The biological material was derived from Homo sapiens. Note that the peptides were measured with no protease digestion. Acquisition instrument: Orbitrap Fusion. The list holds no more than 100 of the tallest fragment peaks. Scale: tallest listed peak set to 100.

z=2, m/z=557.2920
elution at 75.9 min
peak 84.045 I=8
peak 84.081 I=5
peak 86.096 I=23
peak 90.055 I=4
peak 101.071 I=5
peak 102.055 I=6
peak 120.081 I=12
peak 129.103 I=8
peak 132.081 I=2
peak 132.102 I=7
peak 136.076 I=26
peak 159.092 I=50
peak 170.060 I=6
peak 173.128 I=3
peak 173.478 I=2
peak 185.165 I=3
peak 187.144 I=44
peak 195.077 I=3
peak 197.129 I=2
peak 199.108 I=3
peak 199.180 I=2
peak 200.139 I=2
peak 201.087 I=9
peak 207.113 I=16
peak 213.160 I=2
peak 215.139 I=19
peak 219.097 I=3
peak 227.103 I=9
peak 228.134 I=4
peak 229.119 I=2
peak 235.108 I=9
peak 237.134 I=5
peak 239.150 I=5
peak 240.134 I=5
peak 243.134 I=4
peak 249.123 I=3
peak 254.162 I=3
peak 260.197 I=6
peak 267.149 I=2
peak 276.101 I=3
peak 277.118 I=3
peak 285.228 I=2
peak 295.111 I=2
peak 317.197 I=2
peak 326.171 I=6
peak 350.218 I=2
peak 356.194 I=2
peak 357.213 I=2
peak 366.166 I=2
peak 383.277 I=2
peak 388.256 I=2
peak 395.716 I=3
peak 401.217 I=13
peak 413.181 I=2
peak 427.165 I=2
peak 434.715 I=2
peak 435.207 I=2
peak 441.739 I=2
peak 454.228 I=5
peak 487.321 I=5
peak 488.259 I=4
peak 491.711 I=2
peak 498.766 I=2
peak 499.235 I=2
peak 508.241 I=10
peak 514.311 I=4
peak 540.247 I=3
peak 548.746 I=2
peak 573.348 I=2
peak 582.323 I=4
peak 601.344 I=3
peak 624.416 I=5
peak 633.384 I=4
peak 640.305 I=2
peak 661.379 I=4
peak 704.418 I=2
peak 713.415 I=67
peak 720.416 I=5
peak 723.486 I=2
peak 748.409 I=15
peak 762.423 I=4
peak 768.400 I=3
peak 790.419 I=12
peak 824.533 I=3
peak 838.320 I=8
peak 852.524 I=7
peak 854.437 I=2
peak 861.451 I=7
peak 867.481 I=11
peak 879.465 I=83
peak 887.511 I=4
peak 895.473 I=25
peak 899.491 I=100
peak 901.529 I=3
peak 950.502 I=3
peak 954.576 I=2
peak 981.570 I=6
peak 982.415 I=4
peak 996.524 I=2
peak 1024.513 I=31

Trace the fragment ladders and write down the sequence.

Neutral mass 1112.569 Da (precursor m/z 557.2920, 2+).

y ions read from the C-terminal end; the starting point is water plus a proton (19.018):
y1 90.055: +71.037 = A
y2 219.097: +129.042 = E
y3 366.166: +147.069 = F
y ion 879.465: +513.299 = an open gap
y ion 950.502: +71.037 = A
From the last y ion to the whole peptide (MH+): 163.07 = Y

b-ion series, N-terminus onward, starting at 1.007 (a proton):
b2 235.108: +234.101 = a gap that may be A + Y, or F + S, or H + P (this step gives no order)
b4 488.259: +253.151 = a gap that may be P + R (this step gives no order)
b5 601.344: +113.085 = L/I
b6 748.409: +147.065 = F
b7 895.473: +147.064 = F
b8 1024.513: +129.040 = E
From the end of the b ladder to the whole peptide (MH+, less water): 71.05 = A

Result: YA<253.151>LFFEA, incomplete where a mass is shown. Leu and Ile weigh the same, so both are written L.

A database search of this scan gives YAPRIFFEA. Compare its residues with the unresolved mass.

- PR: calculated 253.154, observed 253.151
Peptide mass: 1112.565 Da (calculated).

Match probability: 0.99
Fragment matches:
ion	m/z
y7	879.465
b8	1024.513
imm Y	136.076
b7	895.473
imm L/I	86.096
a2	207.113
b6	748.409
internal-PRIFFE	790.419
imm F	120.081
a7	867.481
b2	235.108
y2-H2O	201.087
imm E-H2O	84.045
y7-H2O	861.451
imm E	102.055
a6	720.416
internal-PRIFF	661.379
y1	90.055
internal-PRIF	514.311
b4	488.259
y8	950.502
b5	601.344
y2	219.097
a5	573.348
y3	366.166
a8	996.524
Probable second peptide in the scan: TLWPEVQKL, 2+, precursor 557.32. Ions: y1 132.102, b2 215.139, y2 260.197, y3 388.256, b3 401.217, y4 487.321, y6 713.415, b7 854.437, y7 899.491